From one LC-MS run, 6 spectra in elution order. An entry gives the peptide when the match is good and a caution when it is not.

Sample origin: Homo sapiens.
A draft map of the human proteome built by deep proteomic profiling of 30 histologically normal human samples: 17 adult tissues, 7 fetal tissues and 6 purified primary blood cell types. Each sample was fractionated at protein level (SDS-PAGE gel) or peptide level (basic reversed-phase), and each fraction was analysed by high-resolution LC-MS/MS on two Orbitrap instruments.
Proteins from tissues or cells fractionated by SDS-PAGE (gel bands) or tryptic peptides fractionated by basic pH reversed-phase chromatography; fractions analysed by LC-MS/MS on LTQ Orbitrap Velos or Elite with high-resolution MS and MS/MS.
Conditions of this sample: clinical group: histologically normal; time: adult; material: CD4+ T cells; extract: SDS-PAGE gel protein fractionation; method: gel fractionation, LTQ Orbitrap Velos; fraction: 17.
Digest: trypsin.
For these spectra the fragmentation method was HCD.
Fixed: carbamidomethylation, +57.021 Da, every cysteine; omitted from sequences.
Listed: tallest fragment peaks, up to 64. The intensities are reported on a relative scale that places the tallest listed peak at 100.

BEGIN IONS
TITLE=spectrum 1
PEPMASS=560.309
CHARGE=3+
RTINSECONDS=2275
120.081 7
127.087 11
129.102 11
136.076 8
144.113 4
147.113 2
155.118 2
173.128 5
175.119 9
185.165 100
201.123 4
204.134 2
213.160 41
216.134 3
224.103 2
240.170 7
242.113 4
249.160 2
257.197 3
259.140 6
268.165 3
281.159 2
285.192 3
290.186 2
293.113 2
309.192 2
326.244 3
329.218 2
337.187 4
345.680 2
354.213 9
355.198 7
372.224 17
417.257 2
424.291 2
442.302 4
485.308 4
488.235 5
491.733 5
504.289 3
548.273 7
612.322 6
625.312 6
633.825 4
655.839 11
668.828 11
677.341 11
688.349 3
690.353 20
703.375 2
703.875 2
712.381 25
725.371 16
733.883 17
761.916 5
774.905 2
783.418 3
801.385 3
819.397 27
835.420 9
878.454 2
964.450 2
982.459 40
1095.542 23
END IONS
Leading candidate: [Carbamyl]-LVLSKLYEEGSNKR
Estimated confidence: 0.75
Alternative assignments: LVLSK[Carbamyl]LYEEGSNKR 0.25
Same sequence; the site is what is uncertain.
Taxon: Homo sapiens; Precursor neutral mass: 1677.905 Da
Ion assignments for the leading candidate: 175.12 is y_1, 417.26 is y_3, 504.29 is y_4, 281.16 is y_5(2+), 690.35 is y_6, 345.68 is y_6(2+), 819.40 is y_7, 982.46 is y_8, 491.73 is y_8(2+), 1095.54 is y_9, 548.27 is y_9(2+), 612.32 is y_10(2+), 655.84 is y_11(2+), 712.38 is y_12(2+), 761.92 is y_13(2+), 801.39 is y_7-18, 964.45 is y_8-18, 703.38 is y_12-18(2+), 129.10 is a_1, 329.22 is internal LSK, 442.30 is internal LSKL, 136.08 is immonium Y, 703.88 is y_12-18(2+) M+1

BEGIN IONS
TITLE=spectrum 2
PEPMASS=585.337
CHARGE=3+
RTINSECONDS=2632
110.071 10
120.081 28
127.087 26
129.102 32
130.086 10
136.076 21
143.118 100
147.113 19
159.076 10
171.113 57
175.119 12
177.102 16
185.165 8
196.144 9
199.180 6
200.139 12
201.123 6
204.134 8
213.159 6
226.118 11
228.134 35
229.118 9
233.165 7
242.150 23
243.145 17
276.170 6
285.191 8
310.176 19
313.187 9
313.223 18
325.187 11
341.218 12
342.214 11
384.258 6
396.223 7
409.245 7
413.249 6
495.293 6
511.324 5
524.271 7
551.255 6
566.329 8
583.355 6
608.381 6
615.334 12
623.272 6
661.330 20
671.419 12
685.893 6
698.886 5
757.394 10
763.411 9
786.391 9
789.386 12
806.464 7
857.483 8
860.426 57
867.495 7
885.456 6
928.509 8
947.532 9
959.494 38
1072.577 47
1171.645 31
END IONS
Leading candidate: [Carbamyl]-VAGIAKVLVAQHDVYK
Estimated confidence: 0.80
Alternative assignments: VAGIAK[Carbamyl]VLVAQHDVYK 0.15
Same sequence; the site is what is uncertain.
Taxon: Homo sapiens; Precursor neutral mass: 1752.989 Da
Ion assignments for the leading candidate: 147.11 is y_1, 310.18 is y_2, 409.25 is y_3, 524.27 is y_4, 661.33 is y_5, 789.39 is y_6, 860.43 is y_7, 959.49 is y_8, 1072.58 is y_9, 1171.65 is y_10, 685.89 is y_12(2+), 495.29 is y_13(3+), 806.46 is y_15(2+), 583.36 is b_6, 129.10 is y_1-18, 130.09 is y_1-17, 566.33 is b_6-17, 243.15 is a_3, 242.15 is internal AGI, 313.19 is internal AGIA, 313.22 is internal IAK, 110.07 is immonium H, 136.08 is immonium Y

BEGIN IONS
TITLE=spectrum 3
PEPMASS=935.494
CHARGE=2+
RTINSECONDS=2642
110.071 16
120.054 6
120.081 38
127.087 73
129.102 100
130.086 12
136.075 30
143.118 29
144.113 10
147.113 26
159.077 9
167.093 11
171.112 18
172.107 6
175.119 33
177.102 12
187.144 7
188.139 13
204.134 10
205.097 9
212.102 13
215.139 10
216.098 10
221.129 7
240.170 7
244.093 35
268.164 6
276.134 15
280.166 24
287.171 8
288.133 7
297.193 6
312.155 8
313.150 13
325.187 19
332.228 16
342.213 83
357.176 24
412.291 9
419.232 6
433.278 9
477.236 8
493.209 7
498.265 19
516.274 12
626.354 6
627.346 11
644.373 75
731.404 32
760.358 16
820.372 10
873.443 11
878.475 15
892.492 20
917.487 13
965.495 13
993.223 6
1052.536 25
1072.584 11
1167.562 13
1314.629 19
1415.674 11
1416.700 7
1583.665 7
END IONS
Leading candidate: [Carbamyl]-GLKLTFDSSFSPNTGKK
Estimated confidence: 0.95
Alternative assignments: none
Mods: carbamylation on the N-terminus; Taxon: Homo sapiens; Precursor neutral mass: 1868.973 Da; Stretches of unproven order: G1-K3, P12-N13, G15-K16
Ion assignments: 147.11 is y_1, 332.23 is y_3, 433.28 is y_4, 644.37 is y_6, 731.40 is y_7, 878.48 is y_8, 965.50 is y_9, 1052.54 is y_10, 1167.56 is y_11, 1314.63 is y_12, 1415.67 is y_13, 342.21 is b_3, 129.10 is y_1-18, 130.09 is y_1-17, 626.35 is y_6-18, 627.35 is y_6-17, 325.19 is b_3-17, 287.17 is internal TGK, 313.15 is internal PNT, 477.24 is internal LTFD, 498.27 is internal PNTGK, 120.08 is immonium F

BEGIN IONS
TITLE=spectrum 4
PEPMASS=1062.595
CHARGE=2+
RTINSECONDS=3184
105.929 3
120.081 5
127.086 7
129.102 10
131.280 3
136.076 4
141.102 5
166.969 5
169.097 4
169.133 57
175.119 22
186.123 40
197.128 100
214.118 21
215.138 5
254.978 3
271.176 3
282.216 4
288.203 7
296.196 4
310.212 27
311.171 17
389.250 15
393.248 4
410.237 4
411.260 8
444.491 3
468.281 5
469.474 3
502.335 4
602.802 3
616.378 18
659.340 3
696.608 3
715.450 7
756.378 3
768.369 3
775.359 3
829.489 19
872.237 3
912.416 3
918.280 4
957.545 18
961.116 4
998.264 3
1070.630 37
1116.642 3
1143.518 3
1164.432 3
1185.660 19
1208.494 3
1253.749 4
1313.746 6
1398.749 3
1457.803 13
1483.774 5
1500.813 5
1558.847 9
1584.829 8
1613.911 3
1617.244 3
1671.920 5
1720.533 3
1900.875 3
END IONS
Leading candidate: [Carbamyl]-NVPVITGSKDLQNVNITLR
Estimated confidence: 0.90
Alternative assignments: NVPVITGSK[Carbamyl]DLQNVNITLR 0.05
Same sequence; the site is what is uncertain.
Mods: carbamylation on the N-terminus; Taxon: Homo sapiens; Precursor neutral mass: 2123.175 Da; Stretches of unproven order: N1-V4, G7-S8
Ion assignments for the leading candidate: 175.12 is y_1, 288.20 is y_2, 389.25 is y_3, 502.34 is y_4, 616.38 is y_5, 715.45 is y_6, 829.49 is y_7, 957.55 is y_8, 1070.63 is y_9, 1185.66 is y_10, 1313.75 is y_11, 1457.80 is y_13, 1558.85 is y_14, 1671.92 is y_15, 271.18 is y_2-17, 296.20 is internal VPV, 310.21 is internal PVI, 411.26 is internal PVIT, 468.28 is internal PVITG

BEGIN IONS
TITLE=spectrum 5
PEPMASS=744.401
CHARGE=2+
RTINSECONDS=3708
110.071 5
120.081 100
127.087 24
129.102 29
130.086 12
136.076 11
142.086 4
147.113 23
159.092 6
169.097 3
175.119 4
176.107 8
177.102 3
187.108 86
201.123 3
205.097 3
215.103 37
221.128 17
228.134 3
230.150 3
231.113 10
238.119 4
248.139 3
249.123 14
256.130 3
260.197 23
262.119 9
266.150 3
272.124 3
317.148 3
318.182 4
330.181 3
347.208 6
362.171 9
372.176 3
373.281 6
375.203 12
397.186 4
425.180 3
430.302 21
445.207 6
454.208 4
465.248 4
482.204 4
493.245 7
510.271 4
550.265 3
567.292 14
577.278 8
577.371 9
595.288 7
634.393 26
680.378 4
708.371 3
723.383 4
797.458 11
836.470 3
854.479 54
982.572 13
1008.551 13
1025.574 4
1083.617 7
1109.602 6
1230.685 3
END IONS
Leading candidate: DVFTK[Carbamyl]GYGFGLIK
Estimated confidence: 0.75
Alternative assignments: [Carbamyl]-DVFTKGYGFGLIK 0.20
Same sequence; the site is what is uncertain.
Taxon: Homo sapiens; Precursor neutral mass: 1486.787 Da
Ion assignments for the leading candidate: 147.11 is y_1, 260.20 is y_2, 373.28 is y_3, 430.30 is y_4, 577.37 is y_5, 634.39 is y_6, 797.46 is y_7, 854.48 is y_8, 1025.57 is y_9, 215.10 is b_2, 362.17 is b_3, 129.10 is y_1-18, 130.09 is y_1-17, 1008.55 is y_9-17, 1109.60 is y_10-17, 445.21 is b_4-18, 187.11 is a_2, 177.10 is internal GF-28, 205.10 is internal GF, 221.13 is internal FT-28, 231.11 is internal FT-18, 249.12 is internal FT, 262.12 is internal GFG, 318.18 is internal FGL, 375.20 is internal GFGL, 425.18 is internal GYGF, 120.08 is immonium F, 136.08 is immonium Y

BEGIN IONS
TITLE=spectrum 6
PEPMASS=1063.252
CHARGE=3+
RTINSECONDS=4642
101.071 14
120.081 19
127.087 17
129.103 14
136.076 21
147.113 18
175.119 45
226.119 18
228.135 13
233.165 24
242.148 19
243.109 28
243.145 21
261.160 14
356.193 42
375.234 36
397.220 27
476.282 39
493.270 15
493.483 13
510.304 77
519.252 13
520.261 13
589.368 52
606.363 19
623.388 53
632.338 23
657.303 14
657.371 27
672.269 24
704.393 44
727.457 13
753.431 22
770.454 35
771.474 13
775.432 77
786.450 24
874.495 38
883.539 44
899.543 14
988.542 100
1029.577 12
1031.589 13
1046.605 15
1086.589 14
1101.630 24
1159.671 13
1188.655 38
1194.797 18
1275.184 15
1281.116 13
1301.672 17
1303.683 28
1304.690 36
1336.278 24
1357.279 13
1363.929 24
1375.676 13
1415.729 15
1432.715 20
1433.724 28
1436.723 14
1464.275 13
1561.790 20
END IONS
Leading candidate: [Carbamyl]-FLPQKIIYLNQLLQEDSLNVADLTSLR
Estimated confidence: 0.90
Alternative assignments: FLPQK[Carbamyl]IIYLNQLLQEDSLNVADLTSLR 0.10
Same sequence; the site is what is uncertain.
Mods: carbamylation on the N-terminus; Taxon: Homo sapiens; Precursor neutral mass: 3186.734 Da; Stretches of unproven order: F1-K5, L9-Q14, S25-L26
Ion assignments for the leading candidate: 175.12 is y_1, 375.23 is y_3, 476.28 is y_4, 589.37 is y_5, 704.39 is y_6, 775.43 is y_7, 874.50 is y_8, 988.54 is y_9, 1101.63 is y_10, 1188.66 is y_11, 1303.68 is y_12, 1432.72 is y_13, 657.37 is b_5, 770.45 is b_6, 883.54 is b_7, 1046.61 is b_8, 753.43 is b_6-17, 1029.58 is b_8-17, 226.12 is internal PQ, 228.14 is internal LN, 242.15 is internal QL, 243.11 is internal NQ, 356.19 is internal LNQ, 519.25 is internal YLNQ, 101.07 is immonium Q, 120.08 is immonium F, 136.08 is immonium Y, 1304.69 is y_12 M+1, 1433.72 is y_13 M+1